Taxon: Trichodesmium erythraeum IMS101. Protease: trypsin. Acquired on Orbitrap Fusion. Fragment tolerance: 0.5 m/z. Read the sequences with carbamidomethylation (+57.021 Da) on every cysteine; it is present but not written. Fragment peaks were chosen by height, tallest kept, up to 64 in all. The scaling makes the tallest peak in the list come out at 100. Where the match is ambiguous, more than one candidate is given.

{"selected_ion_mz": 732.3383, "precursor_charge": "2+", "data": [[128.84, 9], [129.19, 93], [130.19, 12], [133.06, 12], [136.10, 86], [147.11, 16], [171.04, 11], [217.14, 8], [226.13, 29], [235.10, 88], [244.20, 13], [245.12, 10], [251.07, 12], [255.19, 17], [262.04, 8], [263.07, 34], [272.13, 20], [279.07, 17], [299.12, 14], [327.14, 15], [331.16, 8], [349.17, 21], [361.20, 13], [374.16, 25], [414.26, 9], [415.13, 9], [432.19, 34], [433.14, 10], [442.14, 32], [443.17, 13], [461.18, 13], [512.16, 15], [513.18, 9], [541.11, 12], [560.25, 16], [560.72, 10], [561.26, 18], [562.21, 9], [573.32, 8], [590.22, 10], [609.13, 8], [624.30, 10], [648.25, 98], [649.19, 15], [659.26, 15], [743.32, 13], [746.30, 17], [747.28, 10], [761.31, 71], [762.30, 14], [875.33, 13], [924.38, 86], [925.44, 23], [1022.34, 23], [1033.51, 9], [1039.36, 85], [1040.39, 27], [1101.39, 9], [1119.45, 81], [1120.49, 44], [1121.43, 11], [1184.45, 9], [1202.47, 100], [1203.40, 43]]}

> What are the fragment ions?
immonium Y: 136.10
y1: 147.11
b2: 217.14
y2: 262.04
b3-H2O: 327.14
y3-H2O: 331.16
y3: 349.17
a4: 414.26
b4: 442.14
b4 13C: 443.17
y4: 512.16
y9 2+: 560.25
a5: 561.26
y10 2+: 624.30
y5: 659.26
y6: 746.30
y6 13C: 747.28
y7: 875.33
y8: 1022.34
y9-H2O: 1101.39
y9: 1119.45
y9 13C: 1120.49
b10-H2O: 1184.45
b10: 1202.47
b10 13C: 1203.40

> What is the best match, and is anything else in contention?
TDKPFESFYSDK
Reliability: firm

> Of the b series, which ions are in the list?
b2, b4 and b10.